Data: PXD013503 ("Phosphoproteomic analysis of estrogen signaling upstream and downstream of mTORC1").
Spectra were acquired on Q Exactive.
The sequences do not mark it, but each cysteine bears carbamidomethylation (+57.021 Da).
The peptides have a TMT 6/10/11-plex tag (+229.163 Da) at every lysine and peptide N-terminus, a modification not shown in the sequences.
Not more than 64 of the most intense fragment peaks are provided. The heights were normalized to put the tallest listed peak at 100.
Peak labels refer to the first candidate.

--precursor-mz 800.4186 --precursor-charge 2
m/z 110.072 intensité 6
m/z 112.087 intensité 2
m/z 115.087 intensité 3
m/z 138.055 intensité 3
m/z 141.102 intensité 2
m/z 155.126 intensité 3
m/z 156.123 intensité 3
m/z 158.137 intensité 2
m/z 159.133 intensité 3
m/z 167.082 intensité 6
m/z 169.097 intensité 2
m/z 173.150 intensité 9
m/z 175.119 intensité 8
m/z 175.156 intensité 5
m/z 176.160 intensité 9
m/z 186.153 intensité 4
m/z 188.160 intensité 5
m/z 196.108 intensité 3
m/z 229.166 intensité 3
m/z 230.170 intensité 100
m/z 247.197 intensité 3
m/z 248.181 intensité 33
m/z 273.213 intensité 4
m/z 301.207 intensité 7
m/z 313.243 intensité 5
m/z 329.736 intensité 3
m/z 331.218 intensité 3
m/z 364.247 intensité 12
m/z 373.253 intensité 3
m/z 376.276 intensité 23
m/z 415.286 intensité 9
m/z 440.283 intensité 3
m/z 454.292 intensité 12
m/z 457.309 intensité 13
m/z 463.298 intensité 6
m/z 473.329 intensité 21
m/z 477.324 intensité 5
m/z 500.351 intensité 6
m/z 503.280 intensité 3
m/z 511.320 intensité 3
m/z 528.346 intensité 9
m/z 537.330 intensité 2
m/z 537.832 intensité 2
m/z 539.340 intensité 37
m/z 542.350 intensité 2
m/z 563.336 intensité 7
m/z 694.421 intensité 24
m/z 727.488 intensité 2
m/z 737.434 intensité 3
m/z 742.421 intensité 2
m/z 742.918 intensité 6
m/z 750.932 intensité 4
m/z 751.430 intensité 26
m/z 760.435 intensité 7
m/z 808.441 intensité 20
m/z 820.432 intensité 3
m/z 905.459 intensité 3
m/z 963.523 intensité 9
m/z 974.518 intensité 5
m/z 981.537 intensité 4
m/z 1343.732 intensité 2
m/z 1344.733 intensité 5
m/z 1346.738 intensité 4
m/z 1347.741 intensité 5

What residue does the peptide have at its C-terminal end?
It is lysine (K).

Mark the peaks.
intact tag (230.170), y2+ (539.340), p-H3PO4++ (751.430), b5-H3PO4+ (694.421), y1+ (376.276), y5+ (808.441), b2+ (457.309), b8-H3PO4+ (963.523), b3+ (528.346), b1+ (301.207), a3+ (500.351), y7-H3PO4+ (974.518), a1+ (273.213), b3-NH3+ (511.320), b2-NH3+ (440.283), imm R-NH3 (112.087)

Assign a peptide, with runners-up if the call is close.
1) ARAPS(ph)PGDYK	99%

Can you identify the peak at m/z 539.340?
m/z 539.340 is due to y2+, that is, the last 2 residues (YK), charge 1+.